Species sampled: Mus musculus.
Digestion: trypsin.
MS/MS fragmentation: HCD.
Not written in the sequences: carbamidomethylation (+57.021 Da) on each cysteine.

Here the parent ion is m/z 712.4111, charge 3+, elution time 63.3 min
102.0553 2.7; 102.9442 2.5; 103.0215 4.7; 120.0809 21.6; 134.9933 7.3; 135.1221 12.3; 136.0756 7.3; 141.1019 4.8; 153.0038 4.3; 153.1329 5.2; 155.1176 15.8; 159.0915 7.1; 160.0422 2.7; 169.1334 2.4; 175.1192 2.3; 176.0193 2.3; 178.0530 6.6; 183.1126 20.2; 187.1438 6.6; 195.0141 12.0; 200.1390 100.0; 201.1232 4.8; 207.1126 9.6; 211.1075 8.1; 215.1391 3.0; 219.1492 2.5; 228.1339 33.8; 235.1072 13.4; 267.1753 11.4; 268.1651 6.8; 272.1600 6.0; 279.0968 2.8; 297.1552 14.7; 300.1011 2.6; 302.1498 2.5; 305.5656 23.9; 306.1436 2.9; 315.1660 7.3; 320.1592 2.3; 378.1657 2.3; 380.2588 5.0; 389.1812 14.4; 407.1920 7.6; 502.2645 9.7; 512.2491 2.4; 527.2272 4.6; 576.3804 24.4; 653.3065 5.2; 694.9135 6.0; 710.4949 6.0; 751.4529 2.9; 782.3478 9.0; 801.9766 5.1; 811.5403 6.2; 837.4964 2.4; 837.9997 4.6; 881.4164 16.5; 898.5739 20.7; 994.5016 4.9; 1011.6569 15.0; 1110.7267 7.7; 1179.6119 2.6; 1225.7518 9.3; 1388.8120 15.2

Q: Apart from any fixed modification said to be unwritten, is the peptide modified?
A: Yes, modified as follows: a heavy SILAC label on K14 and a heavy SILAC label on K19.

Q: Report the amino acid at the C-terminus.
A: K = lysine.

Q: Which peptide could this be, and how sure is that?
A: NLSFATIYDVLSTK(+6)PVLNK(+6) (confidence 0.99)

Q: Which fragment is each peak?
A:
- 153.1329: y1
- 267.1753: y2
- 380.2588: y3
- 576.3804: y5
- 710.4949: y6
- 811.5403: y7
- 898.5739: y8
- 1011.6569: y9
- 1110.7267: y10
- 1225.7518: y11
- 1388.8120: y12
- 694.9135: y12++
- 751.4529: y13++
- 801.9766: y14++
- 837.4964: y15++
- 228.1339: b2
- 315.1660: b3
- 135.1221: y1-H2O
- 211.1075: b2-NH3
- 297.1552: b3-H2O
- 200.1390: a2
- 183.1126: int LS-H2O
- 187.1438: int TI-CO
- 201.1232: int LS
- 207.1126: int SF-CO
- 215.1391: int TI
- 235.1072: int SF
- 279.0968: int YD
- 302.1498: int FAT-H2O
- 306.1436: int SFA
- 320.1592: int FAT
- 378.1657: int YDV
- 407.1920: int SFAT
- 120.0809: Imm-F
- 136.0756: Imm-Y
- 837.9997: y15++ M+1

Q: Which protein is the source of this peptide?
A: Acid ceramidase (Asah1, Q9WV54), residues 347 to 365.

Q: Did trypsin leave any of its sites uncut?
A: No site was missed.

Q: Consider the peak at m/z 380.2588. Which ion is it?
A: m/z 380.2588, ion y3, the last 3 residues (LNK), charge 1+.

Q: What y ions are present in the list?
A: y1, y2, y3, y5, y6, y7, y8, y9, y10, y11, y12, y13, y14 and y15.